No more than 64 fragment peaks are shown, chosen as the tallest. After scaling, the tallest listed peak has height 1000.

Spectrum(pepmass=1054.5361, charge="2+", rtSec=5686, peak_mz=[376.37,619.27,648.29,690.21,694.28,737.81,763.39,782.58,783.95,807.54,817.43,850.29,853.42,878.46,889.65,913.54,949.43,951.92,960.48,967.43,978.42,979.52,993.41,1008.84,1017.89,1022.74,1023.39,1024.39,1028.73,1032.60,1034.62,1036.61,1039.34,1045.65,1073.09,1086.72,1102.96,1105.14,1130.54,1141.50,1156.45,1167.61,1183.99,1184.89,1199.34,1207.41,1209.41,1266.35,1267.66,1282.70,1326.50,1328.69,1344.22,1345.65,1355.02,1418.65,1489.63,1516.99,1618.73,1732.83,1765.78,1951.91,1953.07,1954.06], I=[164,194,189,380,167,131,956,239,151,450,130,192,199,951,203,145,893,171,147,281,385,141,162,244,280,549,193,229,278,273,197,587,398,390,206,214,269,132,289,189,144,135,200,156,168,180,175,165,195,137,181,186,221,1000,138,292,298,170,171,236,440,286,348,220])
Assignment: (+229.16)-IFGTDSQYNAYNEK(+229.16), 99%
Molecular formula: C89[13C]8H144N20[15N]2O30 | Measured neutral mass: 2107.058 Da | Order taken from the database: G3-T4, N12-E13
Peak identities: 376.37 is y1 | 619.27 is y3 | 648.29 is b4 | 763.39 is b5 | 850.29 is b6 | 853.42 is y5 | 949.43 is y6-H2O | 960.48 is b7-H2O | 967.43 is y6 | 978.42 is b7 | 979.52 is b7 M+1 | 1045.65 is precursor-H2O++ | 1130.54 is y7 | 1141.50 is b8 | 1326.50 is b10 | 1328.69 is y9-NH3 | 1345.65 is y9 | 1489.63 is b11 | 1618.73 is y12 | 1732.83 is b13 | 1765.78 is y13

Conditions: Taxonomy: Homo sapiens. Digest: trypsin. Which instrument and fragmentation? Orbitrap Fusion and CID. Fragment m/z values are accurate only to about 0.5.